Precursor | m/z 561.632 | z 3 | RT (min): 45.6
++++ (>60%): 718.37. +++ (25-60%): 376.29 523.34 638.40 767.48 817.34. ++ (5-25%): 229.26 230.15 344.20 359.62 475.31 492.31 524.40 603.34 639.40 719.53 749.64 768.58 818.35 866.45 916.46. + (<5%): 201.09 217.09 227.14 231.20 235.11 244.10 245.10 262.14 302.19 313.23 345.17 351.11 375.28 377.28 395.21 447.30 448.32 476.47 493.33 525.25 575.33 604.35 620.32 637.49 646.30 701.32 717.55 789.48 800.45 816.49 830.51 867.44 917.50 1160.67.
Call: [TMT6plex]-NMQDVVEDFK[TMT6plex] (99%)
Modified residues: a TMT 6/10/11-plex tag on the N-terminus and a TMT 6/10/11-plex tag on K10
Calculated mass: 1681.8751 Da
Matched intensity: 81%
Bond coverage: 9 of 9
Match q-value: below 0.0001
Protein's organism: Mus musculus
Neutral mass: 1681.874 Da
Order not fixed by the main ion series: none
Marked peaks: 262.14 [y2++]; 302.19 [b3++]; 344.20 [b1]; 376.29 [y1]; 377.28 [y1 13C]; 475.31 [b2]; 476.47 [b2 13C]; 523.34 [y2]; 524.40 [y2 13C]; 603.34 [b3]; 604.35 [b3 13C]; 638.40 [y3]; 639.40 [y3 13C]; 701.32 [b4-NH3]; 718.37 [b4]; 719.53 [b4 13C]; 767.48 [y4]; 768.58 [y4 13C]; 817.34 [b5]; 818.35 [b5 13C]; 866.45 [y5]; 867.44 [y5 13C]; 916.46 [b6]; 917.50 [b6 13C]; 1160.67 [b8]

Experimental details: The specimen is from Mus musculus. Mice were treated with chemotherapy (doxorubicin, cyclophosphamide and paclitaxel) to relate intestinal inflammation, gut microbiome changes and cognitive changes. Proteins were quantified in one TMT multiplex combining treated and control samples, split into basic-pH super-fractions. Enzymatic digestion was performed using trypsin. Spectra were acquired on Orbitrap Eclipse. Fragment masses are of low resolution, good to about 0.5 m/z.